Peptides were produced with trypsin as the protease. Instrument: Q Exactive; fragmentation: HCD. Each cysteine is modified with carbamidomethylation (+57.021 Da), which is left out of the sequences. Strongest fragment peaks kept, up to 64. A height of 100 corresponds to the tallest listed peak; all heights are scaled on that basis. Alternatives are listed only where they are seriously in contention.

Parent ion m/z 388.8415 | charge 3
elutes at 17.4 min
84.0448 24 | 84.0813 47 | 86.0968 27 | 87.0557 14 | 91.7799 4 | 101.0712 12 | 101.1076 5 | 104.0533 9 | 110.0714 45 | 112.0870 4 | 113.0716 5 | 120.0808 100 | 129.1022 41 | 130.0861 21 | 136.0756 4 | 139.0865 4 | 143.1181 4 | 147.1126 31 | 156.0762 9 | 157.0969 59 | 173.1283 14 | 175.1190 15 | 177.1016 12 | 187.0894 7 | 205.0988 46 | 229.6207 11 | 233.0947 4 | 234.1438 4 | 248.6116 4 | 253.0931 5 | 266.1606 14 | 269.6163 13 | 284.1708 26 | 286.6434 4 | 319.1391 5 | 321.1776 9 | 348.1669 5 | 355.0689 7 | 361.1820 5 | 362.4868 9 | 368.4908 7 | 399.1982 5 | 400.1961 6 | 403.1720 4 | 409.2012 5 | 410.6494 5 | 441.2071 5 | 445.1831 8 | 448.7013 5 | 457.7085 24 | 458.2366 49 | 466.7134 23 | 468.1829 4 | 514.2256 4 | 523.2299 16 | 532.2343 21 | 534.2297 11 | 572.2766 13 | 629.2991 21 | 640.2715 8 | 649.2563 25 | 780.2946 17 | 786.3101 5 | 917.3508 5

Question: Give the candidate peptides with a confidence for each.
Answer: TMDRFDDHK
Confidence: firm

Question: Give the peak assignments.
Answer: 84.08: imm(K-NH3); 101.11: imm(K); 104.05: imm(M); 110.07: imm(H); 112.09: imm(R-NH3); 120.08: imm(F); 129.10: y1-H2O; 130.09: y1-NH3; 147.11: y1; 205.10: a2; 233.09: b2; 248.61: y4-H2O++; 266.16: y2-H2O; 284.17: y2; 399.20: y3; 400.20: y6-H2O++; 403.17: internal-MDR; 409.20: y6++; 457.71: y7-H2O++; 466.71: y7++; 514.23: y4; 523.23: y8-H2O++; 532.23: y8++; 534.23: internal-DRFD

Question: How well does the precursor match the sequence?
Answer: Taking 388.8416 as the calculated m/z, the error equals -0.2 ppm.

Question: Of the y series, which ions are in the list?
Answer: y1, y2, y3, y4, y6, y7 and y8.

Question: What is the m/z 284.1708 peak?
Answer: m/z 284.1708 is identified as y2, representing the last 2 residues (HK), charge 1+.

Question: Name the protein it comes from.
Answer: V-type proton ATPase subunit S1 (Atp6ap1, Q9R1Q9), residues 445 to 453.